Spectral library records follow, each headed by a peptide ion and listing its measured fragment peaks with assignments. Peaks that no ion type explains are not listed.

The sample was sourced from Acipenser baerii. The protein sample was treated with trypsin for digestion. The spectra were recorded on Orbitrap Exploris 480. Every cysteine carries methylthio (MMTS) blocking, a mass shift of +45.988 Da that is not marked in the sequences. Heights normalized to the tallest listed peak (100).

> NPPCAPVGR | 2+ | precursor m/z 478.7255
175.119 / 8 (y1)
184.108 / 20 (a2)
212.103 / 11 (b2)
292.130 / 2 (b3-NH3)
318.095 / 3 (internal PCA)
428.262 / 19 (y4)
499.300 / 12 (y5)
648.299 / 31 (y6)
745.348 / 100 (y7)
842.401 / 20 (y8)
Certainty: secure

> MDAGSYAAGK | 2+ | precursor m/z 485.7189
101.108 / 3 (imm K)
104.052 / 100 (imm M)
129.102 / 35 (y1-H2O)
136.076 / 28 (imm Y)
145.061 / 4 (internal GS)
147.112 / 11 (y1)
204.134 / 19 (y2)
219.080 / 28 (a2)
247.077 / 50 (b2)
275.171 / 26 (y3)
290.116 / 3 (a3)
318.112 / 8 (b3)
322.140 / 3 (internal SYA)
346.208 / 25 (y4)
379.163 / 7 (internal AGSY)
509.273 / 15 (y5)
596.302 / 13 (y6)
653.325 / 33 (y7)
724.363 / 57 (y8)
821.380 / 7 (y9-H2O)
839.392 / 64 (y9)
Certainty: secure

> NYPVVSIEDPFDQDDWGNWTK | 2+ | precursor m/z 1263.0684
129.102 / 3 (y1-H2O)
136.075 / 10 (imm Y)
159.091 / 4 (imm W)
169.133 / 35 (internal PV-CO)
173.127 / 2 (internal SI-CO)
187.106 / 3 (internal VS)
197.129 / 50 (internal PV)
201.122 / 2 (internal SI)
248.162 / 7 (y2)
250.118 / 41 (a2)
261.122 / 2 (internal YP)
278.111 / 22 (b2)
296.197 / 39 (internal PVV)
358.141 / 6 (b3-NH3)
375.167 / 32 (b3)
383.229 / 19 (internal PVVS)
434.242 / 7 (y3)
457.207 / 11 (b4-NH3)
474.236 / 12 (b4)
548.277 / 6 (y4)
556.274 / 6 (b5-NH3)
573.303 / 14 (b5)
603.235 / 7 (internal PFDQD)
605.304 / 21 (y5)
642.319 / 6 (b6-H2O)
660.330 / 6 (b6)
718.270 / 9 (internal PFDQDD)
791.381 / 35 (y6)
906.409 / 19 (y7)
1021.435 / 12 (y8)
1115.503 / 4 (y19-H2O++)
1132.473 / 9 (y9-NH3)
1149.504 / 20 (y9)
1490.625 / 12 (y12-H2O)
1508.643 / 100 (y12)
1623.665 / 21 (y13)
1734.680 / 8 (y14-H2O)
1752.707 / 18 (y14)
1865.779 / 7 (y15)
1952.808 / 12 (y16)
Certainty: secure

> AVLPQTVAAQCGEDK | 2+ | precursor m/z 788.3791
101.071 / 4 (imm Q)
143.118 / 17 (a2)
147.113 / 4 (y1)
171.113 / 33 (b2)
198.124 / 8 (internal PQ-CO)
226.119 / 30 (internal PQ)
244.129 / 1 (y2-H2O)
262.139 / 6 (y2)
284.197 / 4 (b3)
309.156 / 6 (internal PQT-H2O)
327.166 / 12 (internal PQT)
426.235 / 4 (internal PQTV)
448.199 / 4 (y4)
497.273 / 3 (internal PQTVA)
597.206 / 13 (y5)
708.237 / 5 (y6-NH3)
725.260 / 10 (y6)
796.296 / 23 (y7)
867.333 / 45 (y8)
966.402 / 25 (y9)
1049.440 / 4 (y10-H2O)
1067.449 / 59 (y10)
1177.498 / 8 (y11-H2O)
1178.477 / 10 (y11-NH3)
1195.506 / 15 (y11)
1274.546 / 31 (y12-H2O)
1292.561 / 100 (y12)
1405.643 / 6 (y13)
Certainty: secure

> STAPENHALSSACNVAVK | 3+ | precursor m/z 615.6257
110.071 / 12 (imm H)
130.084 / 11 (y1-NH3)
147.111 / 28 (y1)
161.092 / 34 (a2)
171.076 / 100 (b2-H2O)
189.087 / 41 (b2)
214.120 / 8 (internal NV)
242.115 / 46 (b3-H2O)
317.218 / 17 (y3)
478.202 / 11 (internal PENH)
549.239 / 29 (internal PENHA)
679.323 / 26 (y6)
750.358 / 21 (y7)
808.345 / 15 (b8)
837.400 / 16 (y8)
924.431 / 34 (y9)
1037.515 / 23 (y10)
1108.553 / 23 (y11)
1245.616 / 9 (y12)
1585.746 / 48 (y15)
1639.776 / 30 (y16-NH3)
1656.777 / 19 (y16)
Certainty: secure